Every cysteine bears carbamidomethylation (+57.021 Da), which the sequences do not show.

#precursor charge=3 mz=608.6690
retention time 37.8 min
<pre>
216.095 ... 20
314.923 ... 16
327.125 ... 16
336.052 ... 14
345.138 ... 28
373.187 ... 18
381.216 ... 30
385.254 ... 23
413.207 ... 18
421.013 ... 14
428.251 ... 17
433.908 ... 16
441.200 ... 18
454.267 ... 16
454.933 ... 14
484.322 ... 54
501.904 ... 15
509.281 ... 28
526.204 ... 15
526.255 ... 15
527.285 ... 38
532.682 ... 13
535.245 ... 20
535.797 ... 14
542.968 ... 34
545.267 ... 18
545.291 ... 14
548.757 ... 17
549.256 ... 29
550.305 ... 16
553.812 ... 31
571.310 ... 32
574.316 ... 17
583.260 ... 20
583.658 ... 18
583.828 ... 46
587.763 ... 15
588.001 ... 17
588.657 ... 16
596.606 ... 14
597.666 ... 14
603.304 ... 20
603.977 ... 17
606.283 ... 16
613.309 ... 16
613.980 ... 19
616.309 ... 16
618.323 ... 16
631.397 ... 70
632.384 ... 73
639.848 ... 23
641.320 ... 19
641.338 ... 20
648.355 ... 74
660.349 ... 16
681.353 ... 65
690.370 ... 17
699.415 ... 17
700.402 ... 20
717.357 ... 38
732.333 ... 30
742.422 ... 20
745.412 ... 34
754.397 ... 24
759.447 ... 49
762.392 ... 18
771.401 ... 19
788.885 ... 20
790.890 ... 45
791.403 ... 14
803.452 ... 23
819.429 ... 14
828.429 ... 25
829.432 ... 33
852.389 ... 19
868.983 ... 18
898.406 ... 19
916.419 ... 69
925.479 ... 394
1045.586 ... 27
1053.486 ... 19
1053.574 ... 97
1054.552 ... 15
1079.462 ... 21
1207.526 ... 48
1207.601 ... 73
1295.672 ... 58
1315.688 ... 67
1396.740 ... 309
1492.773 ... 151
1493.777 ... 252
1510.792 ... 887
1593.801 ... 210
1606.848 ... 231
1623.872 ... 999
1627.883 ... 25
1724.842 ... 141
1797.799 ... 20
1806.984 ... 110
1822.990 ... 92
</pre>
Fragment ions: 381.22 y3, 509.28 y4, 681.35 y6, 828.43 y7, 925.48 y8, 1053.57 y9, 527.29 y9(2+), 583.83 y10(2+), 648.36 y11(2+), 1396.74 y12, 1510.79 y13, 1623.87 y14, 868.98 y15(2+), 428.25 b4, 639.85 y11-17(2+), 690.37 y12-17(2+), 1492.77 y13-18, 1493.78 y13-17, 1606.85 y14-17, 641.32 b6-17, 754.40 b7-17, 616.31 int. PFTAQA
Top hit: SLINTEIKPFTAQAYK (firm)
Mods: none; Calculated monoisotopic mass: 1822.9829 Da; Intensity explained: 61%; Bond coverage: 12 of 15; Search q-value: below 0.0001; Observed mass: 1822.985 Da

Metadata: Species of origin: Caulobacter vibrioides NA1000. Recorded for this sample: strain: NA1000; medium: PYE. Digestion protease: trypsin. The mass spectrometer was timsTOF Pro.